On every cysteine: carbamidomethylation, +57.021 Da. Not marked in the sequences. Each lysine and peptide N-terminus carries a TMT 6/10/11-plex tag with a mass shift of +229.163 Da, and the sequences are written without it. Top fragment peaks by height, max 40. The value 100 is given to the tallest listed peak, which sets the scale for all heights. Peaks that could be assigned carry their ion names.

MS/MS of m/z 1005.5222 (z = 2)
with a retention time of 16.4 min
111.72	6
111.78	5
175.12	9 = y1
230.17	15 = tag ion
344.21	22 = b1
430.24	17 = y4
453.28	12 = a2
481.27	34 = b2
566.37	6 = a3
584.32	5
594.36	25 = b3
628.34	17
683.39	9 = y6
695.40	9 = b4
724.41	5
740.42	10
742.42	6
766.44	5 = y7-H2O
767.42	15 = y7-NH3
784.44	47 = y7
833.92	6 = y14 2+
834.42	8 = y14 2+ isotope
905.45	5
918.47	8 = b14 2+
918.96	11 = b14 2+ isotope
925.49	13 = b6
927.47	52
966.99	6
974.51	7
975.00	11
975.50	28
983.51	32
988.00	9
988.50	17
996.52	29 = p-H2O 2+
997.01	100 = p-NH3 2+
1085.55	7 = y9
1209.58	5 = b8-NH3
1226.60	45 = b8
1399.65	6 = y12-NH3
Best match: NHITTEWDTPRPSAR - 99%
PTMs: only the fixed ones; Molecular formula: C84[13C]4H137N26[15N]O27; Calculated mass: 2009.0282 Da; Error: +0.8 ppm; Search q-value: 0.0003

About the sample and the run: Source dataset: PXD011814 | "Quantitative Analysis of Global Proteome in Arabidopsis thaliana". Species of origin: Arabidopsis thaliana. Sample conditions: material: seedling. Protease: trypsin. The mass spectrometer used was Q Exactive, with HCD as the fragmentation method.